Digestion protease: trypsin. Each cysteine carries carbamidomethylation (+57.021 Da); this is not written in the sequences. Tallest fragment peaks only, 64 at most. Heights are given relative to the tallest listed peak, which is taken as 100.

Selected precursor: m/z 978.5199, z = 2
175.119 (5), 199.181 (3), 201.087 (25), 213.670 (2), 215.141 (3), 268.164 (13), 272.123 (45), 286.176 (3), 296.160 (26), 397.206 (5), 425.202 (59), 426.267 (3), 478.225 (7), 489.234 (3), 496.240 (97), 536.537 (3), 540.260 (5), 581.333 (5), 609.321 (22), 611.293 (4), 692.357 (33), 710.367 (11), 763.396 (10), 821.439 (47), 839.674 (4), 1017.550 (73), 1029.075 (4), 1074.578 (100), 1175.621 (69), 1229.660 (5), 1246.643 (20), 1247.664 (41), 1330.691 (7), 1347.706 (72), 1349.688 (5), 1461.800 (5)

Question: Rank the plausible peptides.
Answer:
#1 (pyro)-QLAEAITATGPVPLASFMR (99%)

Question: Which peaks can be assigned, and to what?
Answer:
175.119	y1
201.087	internal AE
268.164	a3
272.123	internal AEA
286.176	internal AIT
296.160	b3
397.206	a4
425.202	b4
478.225	b5-H2O
496.240	b5
540.260	y4
609.321	b6
611.293	y5
692.357	b7-H2O
710.367	b7
763.396	b8-H2O
821.439	y7
1017.550	y9
1074.578	y10
1175.621	y11
1246.643	y12
1330.691	y13-NH3
1347.706	y13

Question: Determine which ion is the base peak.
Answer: Ion y10 is the peak at m/z 1074.578: the last 10 residues (GPVPLASFMR), charge 1+.

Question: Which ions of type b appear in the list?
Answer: b3, b4, b5, b6 and b7.

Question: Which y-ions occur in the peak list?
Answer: y1, y4, y5, y7, y9, y10, y11, y12 and y13.